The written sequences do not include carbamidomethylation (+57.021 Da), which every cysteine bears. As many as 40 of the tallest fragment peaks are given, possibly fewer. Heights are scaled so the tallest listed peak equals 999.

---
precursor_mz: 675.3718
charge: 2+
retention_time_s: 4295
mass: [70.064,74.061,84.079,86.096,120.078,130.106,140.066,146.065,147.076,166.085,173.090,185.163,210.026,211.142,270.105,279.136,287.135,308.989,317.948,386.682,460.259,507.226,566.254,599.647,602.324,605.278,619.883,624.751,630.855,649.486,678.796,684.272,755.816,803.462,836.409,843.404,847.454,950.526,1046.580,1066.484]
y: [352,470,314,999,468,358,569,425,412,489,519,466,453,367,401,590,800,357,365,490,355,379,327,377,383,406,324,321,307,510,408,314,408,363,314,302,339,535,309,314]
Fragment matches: 803.462 [y8]; 950.526 [y9 +F]; 287.135 [b2 +DK[+43.0058]]; 602.324 [b11++]; 1046.580 [y10-NH3]; 270.105 [b2-NH3]; 74.061 [imm(T)]; 86.096 [imm(L/I)]; 120.078 [imm(F)]
What it could be: {"DK[+43.0058]IFANIGTLSK": "doubtful"}
Neutral mass: 1348.729 Da

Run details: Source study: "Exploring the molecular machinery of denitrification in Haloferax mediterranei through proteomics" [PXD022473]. organism=Haloferax mediterranei ATCC 33500. The study characterises the membrane proteome of the haloarchaeon Haloferax mediterranei grown anaerobically with nitrate (denitrifying conditions). Membranes were solubilised with Triton X-100 into micelles, which were enriched for denitrification enzymes by two anion-exchange chromatography steps, and the crude extract and eluates were analysed by LC-MS/MS. Experimental condition: strain: R-4 (ATCC 33500); material: membrane fraction (detergent micelles); genotype: wild type; treatment: anaerobic with 50 mM nitrate (denitrifying); time: 6 days anaerobic incubation; medium: 20% salt water with 0.5% yeast extract; extract: Triton X-100 solubilised membrane proteins; method: reversed-phase peptide LC, positive ESI QTOF, Auto MS/MS. Proteolytic enzyme: trypsin. Ions fragmented via CID.